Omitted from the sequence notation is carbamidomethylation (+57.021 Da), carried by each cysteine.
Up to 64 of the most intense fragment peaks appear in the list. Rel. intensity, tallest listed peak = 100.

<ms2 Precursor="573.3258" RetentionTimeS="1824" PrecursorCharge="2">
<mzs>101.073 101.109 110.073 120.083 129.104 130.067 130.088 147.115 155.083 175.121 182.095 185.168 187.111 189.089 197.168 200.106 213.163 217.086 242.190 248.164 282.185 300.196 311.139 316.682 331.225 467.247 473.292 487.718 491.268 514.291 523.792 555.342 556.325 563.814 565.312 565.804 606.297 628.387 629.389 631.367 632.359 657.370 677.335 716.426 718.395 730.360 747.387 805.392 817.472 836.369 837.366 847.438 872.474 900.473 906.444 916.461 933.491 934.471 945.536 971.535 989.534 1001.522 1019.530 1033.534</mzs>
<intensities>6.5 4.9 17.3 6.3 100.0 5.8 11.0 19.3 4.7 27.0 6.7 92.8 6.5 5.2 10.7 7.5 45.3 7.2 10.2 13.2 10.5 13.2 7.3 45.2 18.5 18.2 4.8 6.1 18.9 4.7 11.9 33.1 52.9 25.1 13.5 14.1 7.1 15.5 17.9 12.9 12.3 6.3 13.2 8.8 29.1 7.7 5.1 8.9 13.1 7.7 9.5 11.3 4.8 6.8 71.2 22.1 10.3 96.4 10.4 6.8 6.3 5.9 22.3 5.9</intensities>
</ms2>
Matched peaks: {"y1+": 175.121, "a2+": 185.168, "b2+": 213.163, "b3-H2O+": 282.185, "b3+": 300.196, "y5++": 316.682, "y2+": 331.225, "y8++": 467.247, "b5+": 514.291, "y9++": 523.792, "y5+": 632.359, "y6-NH3+": 730.360, "y6+": 747.387, "y8-NH3+": 916.461, "y8+": 933.491, "b9+": 971.535}
Match: VLSVDTAERR - 0.99
Modifications: none | Formula: C47H84N16O17 | Error: +14.8 ppm | Explained intensity: 30% | Precursor neutral mass: 1144.637 Da
Likely co-fragmented peptide: KITQADGWTK [z=2] - y1+ 147.115, b2+ 242.190, y2+ 248.164, y4+ 491.268, y5+ 606.297, b6+ 657.370, y6+ 677.335, y7+ 805.392, b8+ 900.473, y8+ 906.444, b9+ 1001.522, y9+ 1019.530

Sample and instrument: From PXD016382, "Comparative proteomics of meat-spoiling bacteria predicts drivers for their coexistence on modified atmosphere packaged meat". Sample details: material: bacterial cells; medium: meat simulation medium; time: exponential growth phase. Proteins were proteolysed with trypsin. Acquisition details: instrument Q Exactive HF-X, fragmentation HCD.